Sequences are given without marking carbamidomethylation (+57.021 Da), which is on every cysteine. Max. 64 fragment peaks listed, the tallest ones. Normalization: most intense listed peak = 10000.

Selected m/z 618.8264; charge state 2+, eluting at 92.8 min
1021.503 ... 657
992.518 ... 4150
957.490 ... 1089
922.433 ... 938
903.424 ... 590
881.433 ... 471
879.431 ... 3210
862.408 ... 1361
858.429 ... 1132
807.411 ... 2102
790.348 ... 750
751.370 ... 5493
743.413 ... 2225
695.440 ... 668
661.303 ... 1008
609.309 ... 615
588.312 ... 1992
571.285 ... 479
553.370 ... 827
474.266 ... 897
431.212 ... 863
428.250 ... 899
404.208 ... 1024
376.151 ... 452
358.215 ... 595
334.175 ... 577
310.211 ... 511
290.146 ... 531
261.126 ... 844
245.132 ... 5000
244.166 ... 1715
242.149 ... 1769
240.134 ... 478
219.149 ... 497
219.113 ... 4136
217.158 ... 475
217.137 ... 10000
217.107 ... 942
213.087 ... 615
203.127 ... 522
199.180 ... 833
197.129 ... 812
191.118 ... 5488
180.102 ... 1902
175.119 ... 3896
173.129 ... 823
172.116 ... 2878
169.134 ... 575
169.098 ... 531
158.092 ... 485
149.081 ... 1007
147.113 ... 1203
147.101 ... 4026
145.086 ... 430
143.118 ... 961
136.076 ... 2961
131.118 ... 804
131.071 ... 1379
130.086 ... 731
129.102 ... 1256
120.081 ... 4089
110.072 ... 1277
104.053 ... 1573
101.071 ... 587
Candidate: MLLQYNALDR 99%
Error: +4.0 ppm | Matched intensity: 44% | Protein match: AAA+ ATPase domain-containing protein (CHLRE_16g685450v5, A0A2K3CUR8) | Residues: 947-956 | Observed mass: 1235.638 Da | Stretches of unproven order: M1-L2, A7-L8
Assigned peaks: 217.137 a2 | 751.370 y6 | 245.132 b2 | 992.518 y8 | 175.119 y1 | 879.431 y7 | 136.076 imm. Y | 588.312 y5 | 242.149 internal LQ | 104.053 imm. M | 862.408 y7-NH3 | 474.266 y4 | 431.212 y7-H2O²⁺ | 358.215 b3 | 101.071 imm. Q | 290.146 y2 | 158.092 y1-NH3 | 571.285 y5-NH3

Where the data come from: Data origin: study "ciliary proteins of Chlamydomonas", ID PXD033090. This one is from Chlamydomonas reinhardtii. Recorded for this sample: strain: 21gr (CC-1690, mt+); genotype: wild type; material: cilia. Proteins were subjected to digestion with trypsin. MS2 spectra: HCD, acquired on Q Exactive HF.